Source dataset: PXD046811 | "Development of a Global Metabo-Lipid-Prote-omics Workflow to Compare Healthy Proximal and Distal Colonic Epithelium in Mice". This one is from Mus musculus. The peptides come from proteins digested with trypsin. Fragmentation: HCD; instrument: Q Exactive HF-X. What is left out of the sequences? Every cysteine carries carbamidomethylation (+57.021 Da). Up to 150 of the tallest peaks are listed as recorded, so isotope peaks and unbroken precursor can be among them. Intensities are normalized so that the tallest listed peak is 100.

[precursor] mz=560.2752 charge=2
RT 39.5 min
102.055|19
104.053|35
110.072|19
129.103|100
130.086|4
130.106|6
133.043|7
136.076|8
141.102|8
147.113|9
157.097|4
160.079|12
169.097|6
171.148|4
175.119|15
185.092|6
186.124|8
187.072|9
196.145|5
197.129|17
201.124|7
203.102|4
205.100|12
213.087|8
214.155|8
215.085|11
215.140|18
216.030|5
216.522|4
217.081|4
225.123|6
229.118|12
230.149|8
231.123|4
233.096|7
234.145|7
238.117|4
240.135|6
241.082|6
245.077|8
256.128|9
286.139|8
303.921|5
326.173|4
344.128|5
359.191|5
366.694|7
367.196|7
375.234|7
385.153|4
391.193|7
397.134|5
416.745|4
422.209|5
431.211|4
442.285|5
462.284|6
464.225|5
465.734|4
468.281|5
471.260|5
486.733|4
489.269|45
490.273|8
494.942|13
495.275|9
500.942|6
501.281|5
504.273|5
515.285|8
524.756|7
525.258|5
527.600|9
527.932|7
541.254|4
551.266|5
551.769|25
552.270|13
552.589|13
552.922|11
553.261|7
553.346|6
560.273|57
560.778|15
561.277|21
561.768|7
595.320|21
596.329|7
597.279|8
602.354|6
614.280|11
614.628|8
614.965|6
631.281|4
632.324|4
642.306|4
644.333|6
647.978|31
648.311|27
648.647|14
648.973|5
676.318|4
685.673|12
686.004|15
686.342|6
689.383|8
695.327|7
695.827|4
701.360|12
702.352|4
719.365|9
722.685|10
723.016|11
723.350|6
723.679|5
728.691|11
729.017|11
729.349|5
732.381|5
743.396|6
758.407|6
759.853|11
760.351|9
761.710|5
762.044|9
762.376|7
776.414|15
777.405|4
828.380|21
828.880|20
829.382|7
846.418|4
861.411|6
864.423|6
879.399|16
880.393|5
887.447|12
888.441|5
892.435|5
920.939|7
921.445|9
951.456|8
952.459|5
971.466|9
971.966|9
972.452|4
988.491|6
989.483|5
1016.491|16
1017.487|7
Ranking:
* APSYGSDVPAR (90%)
PTMs: none | Formula: C48H74N14O17 | Error: +0.2 ppm | Bond coverage: 6 of 10 | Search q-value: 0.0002 | Neutral mass: 1118.536 Da | Residues whose order the peaks leave open: S6-A10
Marked peaks: 175.119 (y1) | 644.333 (y6) | 701.360 (y7) | 864.423 (y8) | 951.456 (y9) | 524.756 (y10 2+) | 169.097 (b2) | 256.128 (b3) | 846.418 (y8-H2O) | 238.117 (b3-H2O) | 141.102 (a2) | 551.266 (precursor-H2O 2+) | 551.769 (precursor-NH3 2+) | 560.273 (precursor 2+) | 136.076 (Imm-Y) | 525.258 (y10 2+ isotope) | 552.270 (precursor-NH3 2+ isotope) | 560.778 (precursor 2+ isotope) | 952.459 (y9 isotope)